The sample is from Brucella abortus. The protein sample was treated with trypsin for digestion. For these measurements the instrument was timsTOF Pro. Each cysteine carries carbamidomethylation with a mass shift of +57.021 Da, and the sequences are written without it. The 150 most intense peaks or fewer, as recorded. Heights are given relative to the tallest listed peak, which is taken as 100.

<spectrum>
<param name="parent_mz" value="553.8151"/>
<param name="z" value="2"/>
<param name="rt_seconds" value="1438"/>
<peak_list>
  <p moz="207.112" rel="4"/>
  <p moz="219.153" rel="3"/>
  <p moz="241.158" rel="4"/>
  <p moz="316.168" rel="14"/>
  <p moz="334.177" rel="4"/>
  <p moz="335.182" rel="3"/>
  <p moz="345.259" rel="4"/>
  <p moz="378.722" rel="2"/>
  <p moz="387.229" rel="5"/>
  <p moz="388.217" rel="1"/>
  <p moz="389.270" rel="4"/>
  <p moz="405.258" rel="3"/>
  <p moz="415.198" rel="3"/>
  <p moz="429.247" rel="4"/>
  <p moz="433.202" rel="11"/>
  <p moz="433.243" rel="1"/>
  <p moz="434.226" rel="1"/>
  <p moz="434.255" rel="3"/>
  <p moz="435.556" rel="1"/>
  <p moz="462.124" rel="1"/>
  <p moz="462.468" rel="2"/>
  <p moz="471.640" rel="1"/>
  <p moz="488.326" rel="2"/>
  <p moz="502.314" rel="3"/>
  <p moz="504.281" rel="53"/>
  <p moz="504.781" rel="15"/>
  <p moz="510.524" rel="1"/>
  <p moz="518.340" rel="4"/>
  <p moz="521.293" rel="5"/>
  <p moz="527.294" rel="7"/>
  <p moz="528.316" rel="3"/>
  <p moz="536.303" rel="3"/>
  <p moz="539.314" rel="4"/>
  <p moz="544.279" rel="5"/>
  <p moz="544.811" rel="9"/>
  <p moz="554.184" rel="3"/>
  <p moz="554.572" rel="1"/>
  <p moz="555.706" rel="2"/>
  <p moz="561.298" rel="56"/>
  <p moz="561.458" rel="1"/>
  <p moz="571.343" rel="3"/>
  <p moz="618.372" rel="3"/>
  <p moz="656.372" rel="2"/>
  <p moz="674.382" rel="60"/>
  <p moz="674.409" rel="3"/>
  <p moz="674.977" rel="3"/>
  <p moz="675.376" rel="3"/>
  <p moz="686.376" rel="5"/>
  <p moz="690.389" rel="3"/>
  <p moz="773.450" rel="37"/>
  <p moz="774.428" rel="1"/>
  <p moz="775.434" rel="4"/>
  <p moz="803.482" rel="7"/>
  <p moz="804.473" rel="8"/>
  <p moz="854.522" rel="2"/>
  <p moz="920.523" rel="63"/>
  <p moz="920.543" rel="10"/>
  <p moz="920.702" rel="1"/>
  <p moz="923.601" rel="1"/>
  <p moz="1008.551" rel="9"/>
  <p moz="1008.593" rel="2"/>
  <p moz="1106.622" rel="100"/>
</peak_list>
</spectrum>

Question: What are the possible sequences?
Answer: VSFVLKEER
Confidence: 0.99

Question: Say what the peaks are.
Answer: b3-H2O = 316.17, b3 = 334.18, y6++ = 387.23, y3-H2O = 415.20, y3 = 433.20, b4 = 433.24, y8++ = 504.28, y8++ isotope = 504.78, b5-H2O = 528.32, y4-NH3 = 544.28, prec-H2O++ = 544.81, y4 = 561.30, y5-H2O = 656.37, y5 = 674.38, y6 = 773.45, y7 = 920.52, prec = 1106.62

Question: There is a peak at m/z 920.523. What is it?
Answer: Assignment for m/z 920.523: y7, i.e. the last 7 residues (FVLKEER), charge 1+.

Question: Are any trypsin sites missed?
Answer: The count is 1, after K6.

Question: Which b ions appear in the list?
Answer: b3 and b4.